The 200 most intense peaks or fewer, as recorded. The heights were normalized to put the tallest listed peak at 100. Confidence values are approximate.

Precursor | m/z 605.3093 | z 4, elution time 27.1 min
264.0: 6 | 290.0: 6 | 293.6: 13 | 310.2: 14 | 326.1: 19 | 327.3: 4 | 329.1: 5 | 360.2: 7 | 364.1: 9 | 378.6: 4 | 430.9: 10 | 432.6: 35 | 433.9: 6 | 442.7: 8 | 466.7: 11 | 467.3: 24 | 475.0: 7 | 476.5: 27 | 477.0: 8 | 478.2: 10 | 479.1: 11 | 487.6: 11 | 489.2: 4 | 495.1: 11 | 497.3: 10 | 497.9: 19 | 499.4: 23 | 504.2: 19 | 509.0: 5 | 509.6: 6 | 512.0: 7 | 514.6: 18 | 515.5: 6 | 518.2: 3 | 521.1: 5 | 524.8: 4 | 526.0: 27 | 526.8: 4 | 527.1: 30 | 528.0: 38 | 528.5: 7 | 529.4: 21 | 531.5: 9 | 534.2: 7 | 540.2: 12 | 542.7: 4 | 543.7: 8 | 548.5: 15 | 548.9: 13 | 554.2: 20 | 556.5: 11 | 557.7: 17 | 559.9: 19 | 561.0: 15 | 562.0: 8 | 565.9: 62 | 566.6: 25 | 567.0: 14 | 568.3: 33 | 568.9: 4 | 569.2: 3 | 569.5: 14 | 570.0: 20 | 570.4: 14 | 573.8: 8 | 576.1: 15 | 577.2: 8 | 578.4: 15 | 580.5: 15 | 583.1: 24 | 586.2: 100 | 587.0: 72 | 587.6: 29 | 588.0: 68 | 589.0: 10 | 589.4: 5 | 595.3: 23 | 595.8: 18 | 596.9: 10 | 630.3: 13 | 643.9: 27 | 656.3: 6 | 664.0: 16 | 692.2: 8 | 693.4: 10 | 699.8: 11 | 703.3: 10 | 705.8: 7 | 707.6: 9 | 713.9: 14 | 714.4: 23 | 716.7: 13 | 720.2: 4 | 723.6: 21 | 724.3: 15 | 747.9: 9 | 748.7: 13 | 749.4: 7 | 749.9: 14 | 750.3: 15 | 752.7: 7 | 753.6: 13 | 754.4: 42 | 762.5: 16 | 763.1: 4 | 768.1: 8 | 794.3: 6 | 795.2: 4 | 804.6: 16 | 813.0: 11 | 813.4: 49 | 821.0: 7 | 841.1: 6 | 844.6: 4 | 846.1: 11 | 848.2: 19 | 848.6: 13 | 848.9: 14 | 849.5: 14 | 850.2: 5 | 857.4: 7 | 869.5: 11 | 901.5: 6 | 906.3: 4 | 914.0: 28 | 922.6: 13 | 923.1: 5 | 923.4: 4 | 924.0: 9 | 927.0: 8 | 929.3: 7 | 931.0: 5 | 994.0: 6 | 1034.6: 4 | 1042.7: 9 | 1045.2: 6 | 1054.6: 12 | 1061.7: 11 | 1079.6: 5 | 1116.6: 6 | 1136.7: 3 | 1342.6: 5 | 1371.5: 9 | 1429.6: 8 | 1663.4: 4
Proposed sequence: [+304.2071]-QQGASRPGPQNAQAHPGC[+57.0215]PR (very strong, 99%)
Chemical formula: C93[13C]7H161N35[15N]2O31S; Matched intensity: 14%; Bond coverage: 6 of 19; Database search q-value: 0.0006; Order not shown by the fragments: Q1-N11, P16-G17, C18-R20
Peak identities: [(432.6, "y3+"), (568.3, "y5-H2O+"), (586.2, "y5+"), (713.9, "b11++"), (723.6, "y6+"), (813.4, "b13++"), (848.9, "b14++"), (922.6, "y8+")]

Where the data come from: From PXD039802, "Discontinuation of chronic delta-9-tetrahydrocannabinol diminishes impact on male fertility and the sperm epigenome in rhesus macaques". Organism(s): Macaca mulatta. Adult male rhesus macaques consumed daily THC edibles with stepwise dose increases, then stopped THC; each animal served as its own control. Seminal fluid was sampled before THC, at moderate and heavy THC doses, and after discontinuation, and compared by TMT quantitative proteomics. Sample conditions: run type: fraction series; material: seminal fluid; mixed conditions: pre-THC, moderate THC, heavy THC and post-discontinuation samples plus pooled reference. Peptides were generated by digestion with trypsin. These spectra were measured on Orbitrap Fusion. Fragments were measured at unit resolution, so match them within 0.5 m/z.